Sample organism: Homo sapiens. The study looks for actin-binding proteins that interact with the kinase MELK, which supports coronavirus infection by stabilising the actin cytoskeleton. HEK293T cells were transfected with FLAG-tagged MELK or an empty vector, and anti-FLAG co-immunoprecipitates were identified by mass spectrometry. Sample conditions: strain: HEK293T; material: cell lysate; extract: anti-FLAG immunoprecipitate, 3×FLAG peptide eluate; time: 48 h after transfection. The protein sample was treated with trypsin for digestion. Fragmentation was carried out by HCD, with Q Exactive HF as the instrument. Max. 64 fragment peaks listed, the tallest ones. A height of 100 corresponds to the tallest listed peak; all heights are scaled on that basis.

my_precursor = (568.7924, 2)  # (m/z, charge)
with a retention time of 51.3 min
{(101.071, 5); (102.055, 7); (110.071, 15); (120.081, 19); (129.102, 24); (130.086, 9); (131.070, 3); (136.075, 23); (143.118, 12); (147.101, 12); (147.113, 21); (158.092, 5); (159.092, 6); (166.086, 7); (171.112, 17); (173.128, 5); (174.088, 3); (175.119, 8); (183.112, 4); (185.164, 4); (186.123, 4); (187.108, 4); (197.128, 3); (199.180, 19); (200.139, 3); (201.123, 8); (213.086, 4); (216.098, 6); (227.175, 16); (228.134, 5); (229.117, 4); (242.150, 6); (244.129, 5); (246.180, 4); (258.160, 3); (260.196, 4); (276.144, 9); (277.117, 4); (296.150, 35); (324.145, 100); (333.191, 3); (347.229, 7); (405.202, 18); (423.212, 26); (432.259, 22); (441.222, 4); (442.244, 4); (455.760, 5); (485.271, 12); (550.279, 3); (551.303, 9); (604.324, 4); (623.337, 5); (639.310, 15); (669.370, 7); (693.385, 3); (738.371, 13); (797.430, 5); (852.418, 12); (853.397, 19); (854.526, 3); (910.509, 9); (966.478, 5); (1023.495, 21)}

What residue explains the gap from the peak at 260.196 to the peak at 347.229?
The spacing of 87.033 matches serine (S), whose residue mass is 87.032.

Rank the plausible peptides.
LGLDDFESLK (probable, 90%)

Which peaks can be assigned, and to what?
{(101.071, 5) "?"; (102.055, 7) "imm(E)"; (110.071, 15) "?"; (120.081, 19) "imm(F)"; (129.102, 24) "y1-H2O"; (130.086, 9) "y1-NH3"; (131.070, 3) "?"; (136.075, 23) "?"; (143.118, 12) "a2"; (147.101, 12) "?"; (147.113, 21) "y1"; (158.092, 5) "?"; (159.092, 6) "?"; (166.086, 7) "?"; (171.112, 17) "b2"; (173.128, 5) "?"; (174.088, 3) "?"; (175.119, 8) "?"; (183.112, 4) "?"; (185.164, 4) "?"; (186.123, 4) "?"; (187.108, 4) "?"; (197.128, 3) "?"; (199.180, 19) "?"; (200.139, 3) "?"; (201.123, 8) "?"; (213.086, 4) "?"; (216.098, 6) "?"; (227.175, 16) "?"; (228.134, 5) "?"; (229.117, 4) "?"; (242.150, 6) "?"; (244.129, 5) "?"; (246.180, 4) "?"; (258.160, 3) "?"; (260.196, 4) "y2"; (276.144, 9) "?"; (277.117, 4) "?"; (296.150, 35) "?"; (324.145, 100) "?"; (333.191, 3) "?"; (347.229, 7) "y3"; (405.202, 18) "?"; (423.212, 26) "?"; (432.259, 22) "?"; (441.222, 4) "?"; (442.244, 4) "?"; (455.760, 5) "?"; (485.271, 12) "?"; (550.279, 3) "?"; (551.303, 9) "?"; (604.324, 4) "?"; (623.337, 5) "y5"; (639.310, 15) "?"; (669.370, 7) "?"; (693.385, 3) "?"; (738.371, 13) "y6"; (797.430, 5) "?"; (852.418, 12) "?"; (853.397, 19) "y7"; (854.526, 3) "?"; (910.509, 9) "?"; (966.478, 5) "y8"; (1023.495, 21) "y9"}

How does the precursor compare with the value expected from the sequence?
A theoretical m/z of 568.7953 puts the error at -5.1 ppm.

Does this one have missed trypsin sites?
None present.

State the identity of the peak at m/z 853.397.
m/z 853.397 is labelled y7, which refers to the last 7 residues (DDFESLK), charge 1+.